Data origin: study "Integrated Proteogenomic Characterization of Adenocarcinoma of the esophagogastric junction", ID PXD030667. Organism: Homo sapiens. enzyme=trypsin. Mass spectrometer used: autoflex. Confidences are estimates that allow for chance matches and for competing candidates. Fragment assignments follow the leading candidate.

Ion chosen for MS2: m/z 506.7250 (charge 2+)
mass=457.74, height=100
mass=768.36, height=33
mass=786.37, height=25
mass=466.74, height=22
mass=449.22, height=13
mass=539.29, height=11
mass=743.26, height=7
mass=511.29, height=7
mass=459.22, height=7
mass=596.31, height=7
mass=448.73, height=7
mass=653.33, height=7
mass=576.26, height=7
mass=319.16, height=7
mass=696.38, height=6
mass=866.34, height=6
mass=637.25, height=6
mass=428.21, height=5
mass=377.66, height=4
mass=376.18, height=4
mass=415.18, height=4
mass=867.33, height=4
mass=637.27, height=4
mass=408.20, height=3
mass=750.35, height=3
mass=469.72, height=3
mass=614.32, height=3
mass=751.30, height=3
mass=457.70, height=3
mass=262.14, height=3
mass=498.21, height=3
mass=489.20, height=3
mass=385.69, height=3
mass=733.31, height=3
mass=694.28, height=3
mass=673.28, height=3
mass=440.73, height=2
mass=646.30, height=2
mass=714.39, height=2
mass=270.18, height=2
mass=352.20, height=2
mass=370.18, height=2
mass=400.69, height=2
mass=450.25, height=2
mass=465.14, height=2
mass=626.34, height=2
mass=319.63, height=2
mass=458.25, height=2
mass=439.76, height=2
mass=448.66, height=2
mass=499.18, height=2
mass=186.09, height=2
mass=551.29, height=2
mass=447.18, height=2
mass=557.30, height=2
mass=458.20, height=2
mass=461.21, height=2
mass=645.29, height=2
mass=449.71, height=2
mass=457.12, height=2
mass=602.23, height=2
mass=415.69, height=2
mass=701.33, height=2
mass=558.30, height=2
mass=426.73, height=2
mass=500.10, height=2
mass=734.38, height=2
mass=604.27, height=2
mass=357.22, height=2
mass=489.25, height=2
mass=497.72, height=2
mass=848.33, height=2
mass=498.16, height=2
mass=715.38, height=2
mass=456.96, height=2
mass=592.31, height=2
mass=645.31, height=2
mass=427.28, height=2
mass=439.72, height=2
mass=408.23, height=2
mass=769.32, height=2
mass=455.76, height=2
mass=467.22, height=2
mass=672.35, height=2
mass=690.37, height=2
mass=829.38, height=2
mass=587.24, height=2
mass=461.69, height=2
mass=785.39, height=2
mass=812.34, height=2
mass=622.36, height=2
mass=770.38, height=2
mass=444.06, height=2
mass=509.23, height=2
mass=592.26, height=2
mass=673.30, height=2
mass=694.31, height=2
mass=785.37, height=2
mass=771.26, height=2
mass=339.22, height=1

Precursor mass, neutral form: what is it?
1011.435 Da, calculated as (m/z − 1.00728) × 2.

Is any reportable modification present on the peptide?
Yes - phosphorylation on S3.

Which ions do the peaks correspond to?
y_2+ = 262.14, y_3+ = 319.16, y_4+ = 376.18, y_6+ = 576.26, y_7+ = 743.26, b_5+ = 637.27, b_6+ = 694.28, b_7+ = 751.30, b_8+ = 866.34, y_7-H3PO4+ = 645.29, b_3-H3PO4+ = 339.22, b_5-H3PO4+ = 539.29, b_6-H3PO4+ = 596.31, b_7-H3PO4+ = 653.33, b_7-H2O+ = 733.31, b_8-H3PO4+ = 768.36, b_8-H2O+ = 848.33, p-H3PO4++ = 457.74, p-H2O++ = 497.72, p-NH3++ = 498.21

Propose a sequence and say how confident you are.
RLS(ph)AEGGDK
Estimated confidence: near certain

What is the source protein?
Zinc finger SWIM domain-containing protein 8 (ZSWIM8, A7E2V4), residues 565 to 573.

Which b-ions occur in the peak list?
b5, b6, b7 and b8.

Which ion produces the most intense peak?
m/z 457.74 is labelled p-H3PO4++, which refers to the whole peptide after loss of phosphoric acid.